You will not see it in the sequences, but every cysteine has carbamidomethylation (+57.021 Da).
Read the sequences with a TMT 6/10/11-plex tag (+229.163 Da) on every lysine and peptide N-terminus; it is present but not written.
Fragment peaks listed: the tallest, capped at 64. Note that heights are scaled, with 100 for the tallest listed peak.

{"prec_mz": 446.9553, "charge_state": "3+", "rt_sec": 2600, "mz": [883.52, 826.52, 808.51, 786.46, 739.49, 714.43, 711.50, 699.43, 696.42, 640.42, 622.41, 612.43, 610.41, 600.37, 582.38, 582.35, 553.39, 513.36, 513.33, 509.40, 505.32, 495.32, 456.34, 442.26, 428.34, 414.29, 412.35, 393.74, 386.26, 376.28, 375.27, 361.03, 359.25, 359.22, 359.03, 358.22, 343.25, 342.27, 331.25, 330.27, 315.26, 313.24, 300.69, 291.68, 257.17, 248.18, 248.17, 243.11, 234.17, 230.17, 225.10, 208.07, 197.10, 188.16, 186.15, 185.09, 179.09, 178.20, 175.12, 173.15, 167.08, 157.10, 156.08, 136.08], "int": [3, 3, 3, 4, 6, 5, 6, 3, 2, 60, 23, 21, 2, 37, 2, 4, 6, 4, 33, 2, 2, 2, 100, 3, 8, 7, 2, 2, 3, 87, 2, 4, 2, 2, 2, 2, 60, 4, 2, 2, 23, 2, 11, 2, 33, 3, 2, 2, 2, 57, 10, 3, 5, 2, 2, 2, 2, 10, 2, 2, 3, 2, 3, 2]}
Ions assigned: 157.10 internal-PS-CO, 167.08 internal-PS-H2O, 185.09 internal-PS, 197.10 internal-SH-CO, 225.10 internal-SH, 230.17 tag ion, 257.17 y2²⁺, 291.68 y3-H2O²⁺, 300.69 y3²⁺, 315.26 a1, 343.25 b1, 359.25 y1-NH3, 376.28 y1, 393.74 y5²⁺, 428.34 a2, 442.26 y6²⁺, 456.34 b2, 495.32 y2-H2O, 513.33 y2, 553.39 b3, 582.35 y3-H2O, 600.37 y3, 612.43 a4, 622.41 b4-H2O, 640.42 b4, 699.43 y4, 711.50 a5, 739.49 b5, 786.46 y5, 808.51 b6-H2O, 826.52 b6, 883.52 y6
Proposed sequence: ILPSVSHK (0.90)
Mods: only the fixed ones
Molecular formula: C56[13C]8H109N13[15N]2O15
Precursor neutral mass: 1337.844 Da
Order not shown by the fragments: none

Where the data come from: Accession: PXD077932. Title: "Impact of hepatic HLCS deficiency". Sample organism: Mus musculus. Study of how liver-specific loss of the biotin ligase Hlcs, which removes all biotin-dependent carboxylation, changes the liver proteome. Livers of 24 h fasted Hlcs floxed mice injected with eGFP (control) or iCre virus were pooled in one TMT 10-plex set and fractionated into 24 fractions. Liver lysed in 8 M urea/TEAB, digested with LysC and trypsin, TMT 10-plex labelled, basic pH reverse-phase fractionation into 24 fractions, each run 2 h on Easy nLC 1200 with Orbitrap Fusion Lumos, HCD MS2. Conditions of this sample: run type: fraction series; material: liver; genotype: Hlcs floxed; time: 24 h fasted; tmt mix: eGFP-injected control and iCre-injected Hlcs liver knockout; fraction: 12. The protease here was trypsin. The peptide ions were fragmented by HCD; the mass spectrometer was Orbitrap Fusion Lumos.